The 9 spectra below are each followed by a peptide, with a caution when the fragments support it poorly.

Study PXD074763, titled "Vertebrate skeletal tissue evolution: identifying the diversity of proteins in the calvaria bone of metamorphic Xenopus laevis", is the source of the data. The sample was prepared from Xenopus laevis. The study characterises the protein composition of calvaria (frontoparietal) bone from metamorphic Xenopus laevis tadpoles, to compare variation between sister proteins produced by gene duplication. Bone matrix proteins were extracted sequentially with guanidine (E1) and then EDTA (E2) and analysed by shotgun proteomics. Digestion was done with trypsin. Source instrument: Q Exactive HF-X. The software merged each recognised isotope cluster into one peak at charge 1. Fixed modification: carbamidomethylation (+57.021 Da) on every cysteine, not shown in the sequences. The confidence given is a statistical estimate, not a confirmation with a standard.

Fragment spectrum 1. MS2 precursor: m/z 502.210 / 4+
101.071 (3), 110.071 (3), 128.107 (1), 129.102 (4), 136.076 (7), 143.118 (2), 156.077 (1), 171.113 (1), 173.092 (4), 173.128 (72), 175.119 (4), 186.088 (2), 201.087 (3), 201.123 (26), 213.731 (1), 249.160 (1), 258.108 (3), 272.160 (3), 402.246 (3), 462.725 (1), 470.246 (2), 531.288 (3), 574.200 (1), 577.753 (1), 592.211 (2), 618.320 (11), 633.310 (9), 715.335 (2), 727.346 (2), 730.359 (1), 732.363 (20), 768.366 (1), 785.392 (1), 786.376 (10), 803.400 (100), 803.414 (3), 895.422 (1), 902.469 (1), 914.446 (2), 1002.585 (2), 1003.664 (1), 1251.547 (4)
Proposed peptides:
- DDHSHYPDDHGPYASHR: fairly high, 90%
Marked peaks: 175.119 -> y(1) | 470.246 -> y(4) | 633.310 -> y(5) | 730.359 -> y(6) | 462.725 -> y(8)^2+ | 577.753 -> y(10)^2+ | 1251.547 -> y(11) | 592.211 -> b(5) | 574.200 -> b(5)-H2O | 110.071 -> Imm-H | 136.076 -> Imm-Y

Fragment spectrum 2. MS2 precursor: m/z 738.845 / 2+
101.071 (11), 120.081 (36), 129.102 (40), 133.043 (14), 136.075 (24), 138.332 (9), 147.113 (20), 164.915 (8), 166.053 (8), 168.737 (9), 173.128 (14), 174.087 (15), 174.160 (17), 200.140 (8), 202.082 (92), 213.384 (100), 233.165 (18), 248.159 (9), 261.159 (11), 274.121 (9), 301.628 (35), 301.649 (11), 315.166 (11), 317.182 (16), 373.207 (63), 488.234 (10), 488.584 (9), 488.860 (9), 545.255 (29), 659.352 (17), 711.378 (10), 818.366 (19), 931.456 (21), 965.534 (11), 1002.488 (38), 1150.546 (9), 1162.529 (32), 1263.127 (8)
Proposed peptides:
- SNLCALCIGDPEK: high, 99%
Marked peaks: 147.113 -> y(1) | 373.207 -> y(3) | 488.234 -> y(4) | 545.255 -> y(5) | 818.366 -> y(7) | 931.456 -> y(8) | 1002.488 -> y(9) | 1162.529 -> y(10) | 202.082 -> b(2) | 315.166 -> b(3) | 129.102 -> y(1)-H2O | 174.087 -> a(2) | 274.121 -> int(LC) | 133.043 -> Imm-C(cam)

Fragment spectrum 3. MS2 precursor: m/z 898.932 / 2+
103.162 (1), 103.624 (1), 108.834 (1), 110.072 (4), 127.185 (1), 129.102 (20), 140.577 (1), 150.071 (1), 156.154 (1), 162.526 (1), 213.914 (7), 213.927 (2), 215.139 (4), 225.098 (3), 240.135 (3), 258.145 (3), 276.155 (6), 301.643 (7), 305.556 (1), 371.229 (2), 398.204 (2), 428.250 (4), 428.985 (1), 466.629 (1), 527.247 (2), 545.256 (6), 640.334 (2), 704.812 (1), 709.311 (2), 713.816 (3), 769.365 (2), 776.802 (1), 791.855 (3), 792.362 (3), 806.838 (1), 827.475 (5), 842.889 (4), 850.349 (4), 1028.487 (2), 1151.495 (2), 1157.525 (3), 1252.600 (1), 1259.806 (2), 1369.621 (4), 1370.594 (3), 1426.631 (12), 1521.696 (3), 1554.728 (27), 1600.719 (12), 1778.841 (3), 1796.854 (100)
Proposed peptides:
- LEKGPDEKPEEGPDEK: fairly high, 90%
Marked peaks: 276.155 -> y(2) | 545.256 -> y(5) | 1028.487 -> y(9) | 1157.525 -> y(10) | 1369.621 -> y(12) | 1426.631 -> y(13) | 713.816 -> y(13)^2+ | 1554.728 -> y(14) | 371.229 -> b(3) | 428.250 -> b(4) | 640.334 -> b(6) | 769.365 -> b(7) | 1252.600 -> b(11) | 1521.696 -> b(14) | 129.102 -> y(1)-H2O | 258.145 -> y(2)-H2O | 527.247 -> y(5)-H2O | 704.812 -> y(13)-H2O^2+ | 215.139 -> a(2) | 1796.854 -> p | 398.204 -> int(KGPD)

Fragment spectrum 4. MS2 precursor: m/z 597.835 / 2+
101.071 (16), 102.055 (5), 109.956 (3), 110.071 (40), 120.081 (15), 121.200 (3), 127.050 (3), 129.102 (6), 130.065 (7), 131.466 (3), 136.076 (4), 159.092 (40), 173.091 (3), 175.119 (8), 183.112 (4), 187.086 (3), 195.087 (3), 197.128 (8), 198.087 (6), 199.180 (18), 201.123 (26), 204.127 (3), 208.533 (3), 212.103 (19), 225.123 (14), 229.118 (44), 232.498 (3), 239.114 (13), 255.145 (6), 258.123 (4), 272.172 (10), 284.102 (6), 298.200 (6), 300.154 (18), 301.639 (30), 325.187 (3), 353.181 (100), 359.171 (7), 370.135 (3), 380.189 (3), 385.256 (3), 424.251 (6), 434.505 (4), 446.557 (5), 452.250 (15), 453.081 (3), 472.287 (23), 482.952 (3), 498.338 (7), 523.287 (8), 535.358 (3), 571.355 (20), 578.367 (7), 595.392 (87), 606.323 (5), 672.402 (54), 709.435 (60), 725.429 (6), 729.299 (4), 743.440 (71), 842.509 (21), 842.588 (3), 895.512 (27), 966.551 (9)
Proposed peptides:
- DLAWNPPILR: high, 99%
Marked peaks: 175.119 -> y(1) | 498.338 -> y(4) | 595.392 -> y(5) | 298.200 -> y(5)^2+ | 709.435 -> y(6) | 895.512 -> y(7) | 966.551 -> y(8) | 229.118 -> b(2) | 300.154 -> b(3) | 578.367 -> y(5)-NH3 | 201.123 -> a(2) | 159.092 -> Imm-W

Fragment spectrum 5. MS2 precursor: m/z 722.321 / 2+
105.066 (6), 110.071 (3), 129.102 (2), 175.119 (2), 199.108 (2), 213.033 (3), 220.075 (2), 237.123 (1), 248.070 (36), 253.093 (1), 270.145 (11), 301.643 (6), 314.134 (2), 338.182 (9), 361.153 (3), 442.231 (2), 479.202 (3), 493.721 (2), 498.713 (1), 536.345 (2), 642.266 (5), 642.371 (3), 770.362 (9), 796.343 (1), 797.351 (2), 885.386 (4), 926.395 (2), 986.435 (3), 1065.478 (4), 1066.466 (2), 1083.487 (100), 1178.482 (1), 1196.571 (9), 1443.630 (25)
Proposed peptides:
- SCIPTDKYSCGR: high, 99%
Marked peaks: 175.119 -> y(1) | 479.202 -> y(4) | 642.266 -> y(5) | 770.362 -> y(6) | 885.386 -> y(7) | 986.435 -> y(8) | 493.721 -> y(8)^2+ | 1083.487 -> y(9) | 1196.571 -> y(10) | 248.070 -> b(2) | 361.153 -> b(3) | 1065.478 -> y(9)-H2O | 1066.466 -> y(9)-NH3 | 220.075 -> a(2) | 1443.630 -> p | 199.108 -> int(PT) | 314.134 -> int(PTD) | 442.231 -> int(PTDK)

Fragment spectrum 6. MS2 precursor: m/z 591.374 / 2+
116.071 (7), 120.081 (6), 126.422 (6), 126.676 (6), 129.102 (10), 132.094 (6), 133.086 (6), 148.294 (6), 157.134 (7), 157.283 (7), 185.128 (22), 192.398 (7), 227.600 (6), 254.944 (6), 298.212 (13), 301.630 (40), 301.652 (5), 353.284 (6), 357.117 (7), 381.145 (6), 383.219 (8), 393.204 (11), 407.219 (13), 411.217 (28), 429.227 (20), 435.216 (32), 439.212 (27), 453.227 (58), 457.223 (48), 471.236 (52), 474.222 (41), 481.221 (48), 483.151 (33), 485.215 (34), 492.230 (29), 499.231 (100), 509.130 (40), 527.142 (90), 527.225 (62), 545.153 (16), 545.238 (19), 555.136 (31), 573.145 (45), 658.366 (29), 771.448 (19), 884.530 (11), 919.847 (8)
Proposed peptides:
- AIILISLPWR: fairly high, 90%
Marked peaks: 658.366 -> y(5) | 771.448 -> y(6) | 884.530 -> y(7) | 185.128 -> b(2) | 298.212 -> b(3) | 157.134 -> a(2)

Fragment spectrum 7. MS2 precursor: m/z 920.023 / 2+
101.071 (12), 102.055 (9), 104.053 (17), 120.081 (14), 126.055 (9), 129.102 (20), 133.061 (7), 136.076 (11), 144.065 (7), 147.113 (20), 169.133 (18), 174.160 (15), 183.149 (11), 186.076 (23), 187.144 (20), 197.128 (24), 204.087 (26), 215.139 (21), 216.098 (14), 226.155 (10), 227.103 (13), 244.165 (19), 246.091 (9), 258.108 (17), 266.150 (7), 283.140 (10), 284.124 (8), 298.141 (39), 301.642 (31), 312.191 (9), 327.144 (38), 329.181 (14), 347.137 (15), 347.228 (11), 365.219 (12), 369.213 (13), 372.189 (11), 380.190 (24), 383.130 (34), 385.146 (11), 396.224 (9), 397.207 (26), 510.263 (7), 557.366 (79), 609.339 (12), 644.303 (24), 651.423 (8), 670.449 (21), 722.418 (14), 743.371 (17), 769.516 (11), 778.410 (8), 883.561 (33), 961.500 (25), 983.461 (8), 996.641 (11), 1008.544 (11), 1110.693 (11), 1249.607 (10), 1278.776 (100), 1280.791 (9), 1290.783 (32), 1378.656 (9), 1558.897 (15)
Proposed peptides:
- LTMNTPANINVLPITVK: high, 99%
Marked peaks: 147.113 -> y(1) | 347.228 -> y(3) | 557.366 -> y(5) | 670.449 -> y(6) | 769.516 -> y(7) | 883.561 -> y(8) | 996.641 -> y(9) | 1110.693 -> y(10) | 1278.776 -> y(12) | 215.139 -> b(2) | 129.102 -> y(1)-H2O | 197.128 -> b(2)-H2O | 187.144 -> a(2) | 283.140 -> int(PAN) | 312.191 -> int(PIT) | 347.137 -> int(TMN) | 396.224 -> int(PANI) | 510.263 -> int(PANIN) | 609.339 -> int(PANINV) | 104.053 -> Imm-M

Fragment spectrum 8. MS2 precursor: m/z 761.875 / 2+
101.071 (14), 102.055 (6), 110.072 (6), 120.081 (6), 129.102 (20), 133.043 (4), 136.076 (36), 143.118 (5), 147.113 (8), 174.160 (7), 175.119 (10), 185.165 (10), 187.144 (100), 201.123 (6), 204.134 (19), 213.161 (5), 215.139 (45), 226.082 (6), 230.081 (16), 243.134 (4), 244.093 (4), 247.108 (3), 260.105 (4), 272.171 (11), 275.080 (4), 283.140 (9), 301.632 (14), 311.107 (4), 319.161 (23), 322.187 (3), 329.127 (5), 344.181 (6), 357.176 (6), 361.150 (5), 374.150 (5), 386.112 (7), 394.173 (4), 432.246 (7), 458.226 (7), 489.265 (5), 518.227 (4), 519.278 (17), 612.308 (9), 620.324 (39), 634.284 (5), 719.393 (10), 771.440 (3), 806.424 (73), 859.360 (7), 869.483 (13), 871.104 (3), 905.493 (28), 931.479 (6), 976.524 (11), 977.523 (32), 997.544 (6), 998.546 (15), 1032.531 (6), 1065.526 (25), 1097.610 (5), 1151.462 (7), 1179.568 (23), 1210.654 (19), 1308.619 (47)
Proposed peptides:
- TLENCVSVTSIDGK: high, 99%
Marked peaks: 147.113 -> y(1) | 204.134 -> y(2) | 319.161 -> y(3) | 432.246 -> y(4) | 519.278 -> y(5) | 620.324 -> y(6) | 719.393 -> y(7) | 806.424 -> y(8) | 905.493 -> y(9) | 1065.526 -> y(10) | 1179.568 -> y(11) | 1308.619 -> y(12) | 215.139 -> b(2) | 344.181 -> b(3) | 458.226 -> b(4) | 129.102 -> y(1)-H2O | 187.144 -> a(2) | 201.123 -> int(VT) | 226.082 -> int(EN-H2O) | 243.134 -> int(LE) | 244.093 -> int(EN) | 260.105 -> int(CV) | 275.080 -> int(NC) | 357.176 -> int(LEN) | 374.150 -> int(NCV) | 102.055 -> Imm-E | 133.043 -> Imm-C(cam)

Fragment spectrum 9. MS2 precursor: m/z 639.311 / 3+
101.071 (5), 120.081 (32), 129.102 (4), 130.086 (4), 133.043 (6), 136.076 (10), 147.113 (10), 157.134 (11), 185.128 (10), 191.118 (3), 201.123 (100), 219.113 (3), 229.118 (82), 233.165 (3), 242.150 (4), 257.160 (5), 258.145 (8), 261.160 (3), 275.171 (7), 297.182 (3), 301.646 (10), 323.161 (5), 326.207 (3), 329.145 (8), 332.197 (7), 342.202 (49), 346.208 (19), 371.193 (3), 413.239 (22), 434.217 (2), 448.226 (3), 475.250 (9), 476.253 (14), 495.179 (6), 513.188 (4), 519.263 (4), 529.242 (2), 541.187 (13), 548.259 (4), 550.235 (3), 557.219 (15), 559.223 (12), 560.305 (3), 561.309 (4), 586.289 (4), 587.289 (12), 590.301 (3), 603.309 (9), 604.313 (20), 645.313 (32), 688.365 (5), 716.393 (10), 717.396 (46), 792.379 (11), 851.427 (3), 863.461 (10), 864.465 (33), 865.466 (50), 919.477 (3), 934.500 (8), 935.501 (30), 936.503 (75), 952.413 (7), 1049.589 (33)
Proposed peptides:
- APISTFAYLCFPNMQR: medium, 75%
- APLSTFAYLCFPNMQR: very low, 15%
Marked peaks (top candidate): 434.217 -> y(3) | 548.259 -> y(4) | 645.313 -> y(5) | 323.161 -> y(5)^2+ | 792.379 -> y(6) | 952.413 -> y(7) | 688.365 -> b(7) | 851.427 -> b(8) | 101.071 -> Imm-Q | 120.081 -> Imm-F | 133.043 -> Imm-C(cam) | 136.076 -> Imm-Y